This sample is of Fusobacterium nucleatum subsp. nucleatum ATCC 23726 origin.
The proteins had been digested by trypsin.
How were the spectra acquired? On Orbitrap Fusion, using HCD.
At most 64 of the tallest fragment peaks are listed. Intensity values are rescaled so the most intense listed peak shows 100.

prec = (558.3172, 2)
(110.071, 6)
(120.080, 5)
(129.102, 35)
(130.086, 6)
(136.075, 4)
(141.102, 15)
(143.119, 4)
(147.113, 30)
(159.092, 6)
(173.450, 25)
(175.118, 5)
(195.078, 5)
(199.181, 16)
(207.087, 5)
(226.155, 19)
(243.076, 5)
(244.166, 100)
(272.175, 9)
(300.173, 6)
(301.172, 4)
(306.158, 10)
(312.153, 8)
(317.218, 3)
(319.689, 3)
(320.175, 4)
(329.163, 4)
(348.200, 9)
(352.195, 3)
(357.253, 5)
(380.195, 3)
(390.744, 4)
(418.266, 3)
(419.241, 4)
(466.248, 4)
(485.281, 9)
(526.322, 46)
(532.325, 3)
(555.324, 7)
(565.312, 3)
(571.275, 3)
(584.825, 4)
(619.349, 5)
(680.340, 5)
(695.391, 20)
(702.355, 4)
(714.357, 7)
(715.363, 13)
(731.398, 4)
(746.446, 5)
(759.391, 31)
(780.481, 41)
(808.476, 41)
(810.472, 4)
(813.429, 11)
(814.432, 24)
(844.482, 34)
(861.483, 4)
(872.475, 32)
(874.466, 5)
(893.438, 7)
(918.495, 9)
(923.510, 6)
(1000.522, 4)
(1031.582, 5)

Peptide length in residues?
A total of 10 residues.

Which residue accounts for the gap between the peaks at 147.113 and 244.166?
It works out to 97.053, which fits proline (P) (residue mass 97.053).

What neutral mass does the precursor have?
Subtract 1.00728 from the m/z and multiply the result by 2: 1114.620 Da.

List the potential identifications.
GRDLLM(+15.99)GLPK
Reliability: 99%

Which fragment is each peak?
| m/z | ion |
|---|---|
| 147.113 | y1 |
| 244.166 | y2 |
| 357.253 | y3 |
| 329.163 | b3 |
| 555.324 | b5 |
| 702.355 | b6 |
| 759.391 | b7 |
| 380.195 | b7(2+) |
| 872.475 | b8 |
| 129.102 | y1-18 |
| 130.086 | y1-17 |
| 226.155 | y2-18 |
| 526.322 | p-64(2+) |

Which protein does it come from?
Cell shape-determining protein MreB (ppx2, D5RB70), residues 233 to 242.

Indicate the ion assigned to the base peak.
The peak at m/z 244.166 is y2: the last 2 residues (PK), charge 1+.